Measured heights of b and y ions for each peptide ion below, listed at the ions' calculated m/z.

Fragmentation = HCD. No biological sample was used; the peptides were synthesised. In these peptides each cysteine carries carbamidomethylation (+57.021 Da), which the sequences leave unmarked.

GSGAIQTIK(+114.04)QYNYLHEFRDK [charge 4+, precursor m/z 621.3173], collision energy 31
145.061 340 b2
147.113 80 y1
202.082 60 b3
273.119 200 b4
386.203 50 b5
416.209 170 y6(2+)
472.751 70 y7(2+)
514.262 30 b6
554.283 110 y8(2+)
565.309 250 y4
585.625 300 y12(3+)
611.304 170 y9(2+)
615.310 100 b7
623.320 90 y13(3+)
657.002 90 y14(3+)
688.352 230 b12(2+)
692.836 480 y10(2+)
694.352 639 y5
699.689 80 y15(3+)
728.394 50 b8
737.383 200 y16(3+)
756.865 519 y11(2+)
761.062 50 y17(3+)
780.069 120 y18(3+)
831.411 450 y6
877.934 999 y12(2+)
934.476 330 y13(2+)
944.495 140 y7
985.000 699 y14(2+)
1049.029 220 y15(2+)
1105.571 50 y16(2+)
1107.558 120 y8
1221.601 80 y9
1384.664 70 y10
1512.723 40 y11

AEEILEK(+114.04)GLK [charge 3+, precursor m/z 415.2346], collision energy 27
147.113 350 y1
201.087 999 b2
260.197 100 y2
280.182 40 y4(2+)
317.218 569 y3
330.130 549 b3
344.703 30 y5(2+)
401.245 370 y6(2+)
443.214 250 b4
457.787 150 y7(2+)
522.308 60 y8(2+)
556.298 60 b5
559.356 699 y4
586.830 40 y9(2+)
685.340 30 b6
688.399 929 y5
801.483 949 y6
914.567 110 y7

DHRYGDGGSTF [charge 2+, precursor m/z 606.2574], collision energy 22
166.086 330 y1
253.093 210 b2
267.134 310 y2
354.166 60 y3
409.194 110 b3
429.678 50 b8(2+)
468.209 60 y5
473.194 230 b9(2+)
523.718 999 b10(2+)
548.744 220 y10(2+)
572.258 50 b4
583.236 80 y6
640.257 50 y7
744.306 140 b6
803.321 100 y8
858.349 160 b8
945.381 360 b9
959.422 300 y9
1046.429 260 b10

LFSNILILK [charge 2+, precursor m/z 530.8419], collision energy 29
147.113 50 y1
260.197 80 y2
261.160 200 b2
348.192 20 b3
373.281 70 y3
462.235 20 b4
474.300 40 y8(2+)
486.365 80 y4
575.319 20 b5
599.449 40 y5
688.403 30 b6
713.492 80 y6
800.524 999 y7
947.592 280 y8

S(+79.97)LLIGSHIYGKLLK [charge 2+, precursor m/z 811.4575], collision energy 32
147.113 430 y1
260.197 340 y2
281.090 250 b2
373.281 190 y3
394.174 689 b3
558.332 230 y10(2+)
614.874 460 y11(2+)
671.416 300 y12(2+)
721.461 270 y6
727.958 120 y13(2+)
834.545 200 y7
971.604 180 y8
1058.636 190 y9
1115.657 999 y10
1228.741 460 y11